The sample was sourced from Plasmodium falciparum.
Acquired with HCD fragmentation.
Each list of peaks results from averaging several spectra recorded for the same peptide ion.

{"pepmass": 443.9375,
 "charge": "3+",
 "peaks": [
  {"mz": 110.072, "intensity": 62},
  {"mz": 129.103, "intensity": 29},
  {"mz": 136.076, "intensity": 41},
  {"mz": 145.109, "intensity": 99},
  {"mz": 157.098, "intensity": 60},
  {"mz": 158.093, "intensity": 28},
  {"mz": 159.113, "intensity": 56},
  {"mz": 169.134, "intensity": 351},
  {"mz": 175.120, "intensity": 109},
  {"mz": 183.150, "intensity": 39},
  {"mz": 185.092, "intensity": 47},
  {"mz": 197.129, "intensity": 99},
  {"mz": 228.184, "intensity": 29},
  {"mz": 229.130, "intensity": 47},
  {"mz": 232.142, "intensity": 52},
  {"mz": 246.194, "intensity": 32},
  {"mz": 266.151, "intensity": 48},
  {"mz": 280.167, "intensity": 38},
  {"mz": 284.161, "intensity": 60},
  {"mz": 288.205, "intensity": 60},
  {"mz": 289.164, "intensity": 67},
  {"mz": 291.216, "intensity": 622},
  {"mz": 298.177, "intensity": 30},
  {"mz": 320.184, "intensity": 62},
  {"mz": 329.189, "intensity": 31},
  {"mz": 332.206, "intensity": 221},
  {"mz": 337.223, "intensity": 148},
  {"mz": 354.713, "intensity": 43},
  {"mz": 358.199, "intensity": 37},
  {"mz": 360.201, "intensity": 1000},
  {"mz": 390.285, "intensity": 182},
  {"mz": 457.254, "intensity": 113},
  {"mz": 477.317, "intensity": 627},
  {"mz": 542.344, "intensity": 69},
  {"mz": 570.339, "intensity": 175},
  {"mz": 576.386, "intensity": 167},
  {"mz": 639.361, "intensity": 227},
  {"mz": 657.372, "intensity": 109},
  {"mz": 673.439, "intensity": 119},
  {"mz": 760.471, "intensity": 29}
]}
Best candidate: [+144.1021]-SGAPISPVSVK[+144.1021] (prob. 99%)
Modified residues: an iTRAQ 4-plex tag on the N-terminus and an iTRAQ 4-plex tag on K11; Share of listed intensity explained: 87%; Backbone bonds with an ion: 10 of 10; From protein: High molecular weight rhoptry protein 3 (RhopH3, Q8I395)
What each peak is:
  145.109 intact tag
  157.098 SP-28 internal
  169.134 PV-28 internal
  185.092 SP internal
  197.129 PV internal
  232.142 b1
  266.151 SPV-18 internal
  280.167 PIS-18 internal
  284.161 SPV internal
  289.164 b2
  291.216 y1
  298.177 PIS internal
  332.206 a3
  337.223 y5^2+
  360.201 b3
  390.285 y2
  457.254 b4
  477.317 y3
  542.344 a5
  570.339 b5
  576.386 y4
  639.361 b6-18
  657.372 b6
  673.439 y5
  760.471 y6